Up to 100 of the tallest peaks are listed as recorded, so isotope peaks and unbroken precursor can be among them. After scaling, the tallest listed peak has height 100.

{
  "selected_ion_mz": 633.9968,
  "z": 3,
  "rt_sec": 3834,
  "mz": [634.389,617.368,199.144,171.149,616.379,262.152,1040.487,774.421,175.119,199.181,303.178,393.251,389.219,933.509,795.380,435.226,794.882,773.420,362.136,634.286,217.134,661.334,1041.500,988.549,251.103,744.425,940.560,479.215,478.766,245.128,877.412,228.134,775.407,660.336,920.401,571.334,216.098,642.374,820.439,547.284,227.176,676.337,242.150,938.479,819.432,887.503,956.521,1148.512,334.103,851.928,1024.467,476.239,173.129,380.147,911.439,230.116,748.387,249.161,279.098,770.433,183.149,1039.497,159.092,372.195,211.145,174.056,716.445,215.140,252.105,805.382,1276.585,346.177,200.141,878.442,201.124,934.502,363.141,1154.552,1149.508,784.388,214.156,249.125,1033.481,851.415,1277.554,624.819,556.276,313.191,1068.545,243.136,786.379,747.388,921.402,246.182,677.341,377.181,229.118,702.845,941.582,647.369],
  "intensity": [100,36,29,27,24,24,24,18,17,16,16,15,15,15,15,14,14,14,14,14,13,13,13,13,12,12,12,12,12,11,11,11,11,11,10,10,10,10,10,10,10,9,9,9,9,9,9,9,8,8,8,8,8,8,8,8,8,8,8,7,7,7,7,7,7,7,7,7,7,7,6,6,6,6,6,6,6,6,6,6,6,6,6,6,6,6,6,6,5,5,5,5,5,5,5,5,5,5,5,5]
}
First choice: VVLPSKQDIEDEAVDSR [confident, 99%]
PTMs: none; Monoisotopic mass: 1898.9585 Da; Share of listed intensity explained: 23%; Backbone bonds with an ion: 13 of 16; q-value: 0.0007; Observed mass: 1898.969 Da; Residues the ladder does not order: P4-S5, E10-D11
Matched peaks:
199.144  b2
171.149  a2
262.152  y2
175.119  y1
795.380  y14++ 13C
794.882  y14++
245.128  y2-NH3
920.401  y8
547.284  y5
676.337  y6
1148.512  y10
476.239  y4
230.116  y4-NH3++
1276.585  y11
1149.508  y10 13C
1033.481  y9
851.415  y15++
556.276  int. PSKQD
313.191  int. PSK
786.379  y14-NH3++
921.402  y8 13C
677.341  y6 13C
377.181  y3
702.845  y12++

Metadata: Protease for the digest: trypsin. The experiment used Orbitrap Fusion Lumos as its mass spectrometer.